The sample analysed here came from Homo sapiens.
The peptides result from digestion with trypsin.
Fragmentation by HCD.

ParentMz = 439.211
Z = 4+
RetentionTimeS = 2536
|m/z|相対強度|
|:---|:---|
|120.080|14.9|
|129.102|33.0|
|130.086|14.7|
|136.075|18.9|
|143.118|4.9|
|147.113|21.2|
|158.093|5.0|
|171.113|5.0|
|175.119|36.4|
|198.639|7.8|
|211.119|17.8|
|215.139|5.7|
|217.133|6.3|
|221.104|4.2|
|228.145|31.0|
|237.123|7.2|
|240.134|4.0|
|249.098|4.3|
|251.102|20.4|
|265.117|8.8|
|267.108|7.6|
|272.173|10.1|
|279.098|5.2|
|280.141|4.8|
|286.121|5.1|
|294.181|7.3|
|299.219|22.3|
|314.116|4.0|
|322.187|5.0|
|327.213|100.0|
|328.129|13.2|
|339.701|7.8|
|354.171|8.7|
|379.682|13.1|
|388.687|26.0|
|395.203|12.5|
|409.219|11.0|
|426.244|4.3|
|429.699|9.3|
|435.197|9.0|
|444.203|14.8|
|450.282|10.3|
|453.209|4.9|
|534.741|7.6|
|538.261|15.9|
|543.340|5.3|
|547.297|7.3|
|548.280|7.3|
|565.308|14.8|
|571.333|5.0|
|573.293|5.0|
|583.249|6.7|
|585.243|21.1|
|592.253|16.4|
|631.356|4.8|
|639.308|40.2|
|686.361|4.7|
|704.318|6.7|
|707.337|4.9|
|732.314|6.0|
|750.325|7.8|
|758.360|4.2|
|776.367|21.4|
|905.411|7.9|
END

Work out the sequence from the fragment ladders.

The precursor at m/z 439.211, charge 4+, has a neutral mass of 1752.815 Da.

The y-ion series, read from the C-terminus, with a start of 19.018 (water plus a proton):
y1 175.119: +156.101 = R
y2 322.187: +147.068 = F
y3 409.219: +87.032 = S
y4 538.261: +129.042 = E
y5 639.308: +101.047 = T
y6 776.367: +137.059 = H
y7 905.411: +129.044 = E
Remainder from the last y ion to MH+: 848.41 = an unassigned stretch

b fragments, read from the N-terminus, starting with one proton (1.007):
b2 228.145: +227.138 = possibly A + R, or L/I + N, or Q + V
b3 327.213: +99.068 = V
b5 571.333: +244.120 = possibly F + P, or L/I + M
b6 686.361: +115.028 = D

b 686.361 plus y 905.411 differs from the neutral mass plus two protons by 163.06 = Y

Reading, N- to C-terminus: [gap 227.138]V[gap 244.120]DYEHTESFR (unresolved stretches are given as masses).

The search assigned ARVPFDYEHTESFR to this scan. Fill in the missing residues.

AR accounts for the 227.138 gap (calc. 227.138).
PF accounts for the 244.120 gap (calc. 244.121).
The whole peptide comes to 1752.822 Da, against 1752.815 measured.

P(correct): 99%
Assignments:
* 175.119 = y(1)
* 322.187 = y(2)
* 409.219 = y(3)
* 538.261 = y(4)
* 639.308 = y(5)
* 776.367 = y(6)
* 388.687 = y(6)^2
* 905.411 = y(7)
* 453.209 = y(7)^2
* 534.741 = y(8)^2
* 592.253 = y(9)^2
* 228.145 = b(2)
* 327.213 = b(3)
* 571.333 = b(5)
* 686.361 = b(6)
* 158.093 = y(1)-NH3
* 758.360 = y(6)-H2O
* 379.682 = y(6)-H2O^2
* 583.249 = y(9)-H2O^2
* 211.119 = b(2)-NH3
* 299.219 = a(3)
* 543.340 = a(5)
* 249.098 = int. EH-H2O
* 251.102 = int. DY-CO
* 267.108 = int. EH
* 279.098 = int. DY
* 120.080 = immonium F
* 136.075 = immonium Y